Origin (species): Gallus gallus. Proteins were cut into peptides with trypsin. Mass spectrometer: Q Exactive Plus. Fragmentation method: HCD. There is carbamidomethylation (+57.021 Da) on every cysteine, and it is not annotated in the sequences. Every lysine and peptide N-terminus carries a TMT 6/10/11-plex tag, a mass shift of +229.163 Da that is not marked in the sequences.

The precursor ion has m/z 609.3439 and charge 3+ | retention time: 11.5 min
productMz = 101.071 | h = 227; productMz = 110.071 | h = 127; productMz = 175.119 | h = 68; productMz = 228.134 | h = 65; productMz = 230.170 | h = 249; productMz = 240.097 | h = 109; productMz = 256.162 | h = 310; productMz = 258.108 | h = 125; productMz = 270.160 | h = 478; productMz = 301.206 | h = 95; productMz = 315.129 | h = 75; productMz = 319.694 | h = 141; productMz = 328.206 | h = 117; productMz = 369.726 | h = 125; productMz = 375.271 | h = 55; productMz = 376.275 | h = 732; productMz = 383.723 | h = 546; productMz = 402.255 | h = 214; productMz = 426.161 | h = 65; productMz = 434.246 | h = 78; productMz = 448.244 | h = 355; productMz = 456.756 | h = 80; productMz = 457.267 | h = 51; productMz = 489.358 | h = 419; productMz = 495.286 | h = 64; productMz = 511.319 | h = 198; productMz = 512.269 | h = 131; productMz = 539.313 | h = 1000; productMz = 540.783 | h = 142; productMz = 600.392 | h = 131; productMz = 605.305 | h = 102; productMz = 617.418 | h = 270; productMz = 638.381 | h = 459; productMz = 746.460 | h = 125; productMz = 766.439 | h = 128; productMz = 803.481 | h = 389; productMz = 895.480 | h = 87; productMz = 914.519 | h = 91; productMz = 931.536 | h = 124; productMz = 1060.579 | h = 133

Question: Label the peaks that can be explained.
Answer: {"y1": 376.275, "y2": 489.358, "y3": 617.418, "y4": 746.460, "y5": 803.481, "y6": 931.536, "y7": 1060.579, "b1": 301.206, "b2": 402.255, "b3": 539.313, "b3 2+": 270.160, "b4": 638.381, "b4 2+": 319.694, "b5": 766.439, "b5 2+": 383.723, "b6": 895.480, "b6 2+": 448.244, "b7 2+": 512.269, "b8 2+": 540.783, "b9 2+": 605.305, "y3-NH3": 600.392, "y6-NH3": 914.519, "y6-H2O 2+": 457.267, "a3": 511.319, "internal VQ": 228.134, "internal QE-H2O": 240.097, "internal QE": 258.108, "internal EQG": 315.129, "Imm-Q": 101.071, "Imm-H": 110.071, "tag ion": 230.170}

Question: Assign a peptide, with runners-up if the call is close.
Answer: ATHVQEQGEQIK
Certainty: 99%

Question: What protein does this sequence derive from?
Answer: ADP-ribose glycohydrolase OARD1 (OARD1, A0A8V1ACI6), residues 43 to 54.

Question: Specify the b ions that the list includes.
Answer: b1, b2, b3, b4, b5, b6, b7, b8 and b9.